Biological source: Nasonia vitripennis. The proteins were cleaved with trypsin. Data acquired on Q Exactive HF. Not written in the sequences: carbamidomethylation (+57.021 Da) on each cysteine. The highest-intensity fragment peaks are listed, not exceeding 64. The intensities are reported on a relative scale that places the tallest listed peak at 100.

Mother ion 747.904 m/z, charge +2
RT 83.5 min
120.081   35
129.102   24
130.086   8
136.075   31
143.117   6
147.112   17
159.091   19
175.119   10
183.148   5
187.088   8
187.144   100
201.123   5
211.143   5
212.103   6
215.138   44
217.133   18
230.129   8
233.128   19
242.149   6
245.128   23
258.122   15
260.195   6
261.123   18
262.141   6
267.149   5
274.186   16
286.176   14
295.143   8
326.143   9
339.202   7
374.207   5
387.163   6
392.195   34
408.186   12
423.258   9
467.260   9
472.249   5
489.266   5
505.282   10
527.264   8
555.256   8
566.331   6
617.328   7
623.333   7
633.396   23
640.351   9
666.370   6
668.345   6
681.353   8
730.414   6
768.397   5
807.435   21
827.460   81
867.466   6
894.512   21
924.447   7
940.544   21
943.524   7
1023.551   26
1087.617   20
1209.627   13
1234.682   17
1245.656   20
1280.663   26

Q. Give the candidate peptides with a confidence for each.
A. YPFFLPLQQVDK
Reliability: 99%

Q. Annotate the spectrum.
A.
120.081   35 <immonium F>
129.102   24 <y1-H2O>
130.086   8 <y1-NH3>
136.075   31 <immonium Y>
143.117   6 <?>
147.112   17 <y1>
159.091   19 <?>
175.119   10 <?>
183.148   5 <?>
187.088   8 <?>
187.144   100 <?>
201.123   5 <?>
211.143   5 <?>
212.103   6 <?>
215.138   44 <?>
217.133   18 <?>
230.129   8 <?>
233.128   19 <a2>
242.149   6 <?>
245.128   23 <?>
258.122   15 <?>
260.195   6 <?>
261.123   18 <b2>
262.141   6 <y2>
267.149   5 <?>
274.186   16 <?>
286.176   14 <?>
295.143   8 <?>
326.143   9 <?>
339.202   7 <internal-PLQ>
374.207   5 <?>
387.163   6 <?>
392.195   34 <internal-PFF>
408.186   12 <b3>
423.258   9 <?>
467.260   9 <internal-PLQQ>
472.249   5 <?>
489.266   5 <y4>
505.282   10 <internal-PFFL>
527.264   8 <a4>
555.256   8 <b4>
566.331   6 <internal-PLQQV>
617.328   7 <y5>
623.333   7 <?>
633.396   23 <?>
640.351   9 <a5>
666.370   6 <y11^2>
668.345   6 <b5>
681.353   8 <internal-PLQQVD>
730.414   6 <y6>
768.397   5 <?>
807.435   21 <?>
827.460   81 <y7>
867.466   6 <?>
894.512   21 <?>
924.447   7 <?>
940.544   21 <y8>
943.524   7 <?>
1023.551   26 <?>
1087.617   20 <y9>
1209.627   13 <?>
1234.682   17 <y10>
1245.656   20 <?>
1280.663   26 <?>
Probably mixed in: TIAWEFNPLYIK (2+, m/z 747.91): b2 at 215.14 | y2 at 260.20 | b3 at 286.18 | y3 at 423.26 | y5 at 633.40 | y7 at 894.51 | y8 at 1023.55 | y9 at 1209.63 | y10 at 1280.66